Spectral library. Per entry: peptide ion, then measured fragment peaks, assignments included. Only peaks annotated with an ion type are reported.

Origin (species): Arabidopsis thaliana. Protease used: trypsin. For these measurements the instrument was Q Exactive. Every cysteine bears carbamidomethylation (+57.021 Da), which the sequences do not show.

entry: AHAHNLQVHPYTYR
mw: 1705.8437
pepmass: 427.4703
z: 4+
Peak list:
136.076(24%) <Y immonium>
175.120(12%) <y1>
181.110(20%) <a2>
209.105(62%) <b2>
233.128(21%) <int. PY-CO>
237.134(8%) <int. VH>
261.125(6%) <int. PY>
266.127(12%) <b5++>
280.141(10%) <b3>
350.178(42%) <y5++>
418.708(7%) <y6++>
439.231(45%) <y3>
523.766(9%) <y8-NH3++>
602.297(66%) <y4>
644.327(10%) <b6>
699.349(100%) <y5>
772.388(9%) <b7>
836.416(10%) <y6>
Confidence in the match: 99%

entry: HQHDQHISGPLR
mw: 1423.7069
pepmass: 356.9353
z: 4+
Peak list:
158.093(14%) <y1-NH3>
175.120(100%) <y1>
193.133(10%) <y3++>
249.098(10%) <b2-NH3>
266.126(9%) <b2>
271.179(11%) <y2-NH3>
288.204(27%) <y2>
385.259(15%) <y3>
392.169(24%) <b6++>
442.280(32%) <y4>
518.213(11%) <b4>
529.310(40%) <y5>
646.273(22%) <b5>
Confidence in the match: 99%

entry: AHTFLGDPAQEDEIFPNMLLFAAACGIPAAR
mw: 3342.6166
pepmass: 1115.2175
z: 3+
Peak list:
120.082(11%) <F immonium>
169.098(3%) <int. PA>
175.120(11%) <y1>
209.105(5%) <b2>
212.104(22%) <int. PN>
229.131(5%) <y2-NH3>
245.078(3%) <int. ED>
246.157(3%) <y2>
297.157(6%) <int. PAQ>
310.152(4%) <b3>
343.145(24%) <int. PNM>
359.173(7%) <int. FPN>
397.221(11%) <y4-NH3>
414.248(100%) <y4>
426.200(4%) <int. PAQE>
439.207(4%) <b4-H2O>
456.230(15%) <int. PNML>
457.227(6%) <b4>
490.215(4%) <int. FPNM>
527.336(7%) <y5>
541.229(7%) <int. PAQED>
552.293(5%) <b5-H2O>
569.318(8%) <int. PNMLL>
570.312(9%) <b5>
584.356(23%) <y6>
706.311(7%) <b13++>
716.386(7%) <int. PNMLLF>
724.341(5%) <b7-H2O>
742.356(26%) <b7>
744.386(34%) <y7>
762.857(5%) <b14++>
815.424(41%) <y8>
836.390(4%) <b15++>
886.461(47%) <y9>
910.449(7%) <b9>
941.944(3%) <b17++>
942.442(5%) <b17++ 13C>
957.499(44%) <y10>
1007.462(10%) <b18++>
1038.504(7%) <b10>
1064.005(5%) <b19++>
1104.568(51%) <y11>
1120.549(4%) <b20++>
1167.555(5%) <b11>
1217.653(29%) <y12>
1282.578(4%) <b12>
1330.740(12%) <y13>
1411.622(12%) <b13>
1461.778(3%) <y14>
1524.710(18%) <b14>
1575.818(3%) <y15>
1653.761(4%) <b15-H2O>
1671.778(27%) <b15>
1819.963(3%) <y17>
Confidence in the match: 99%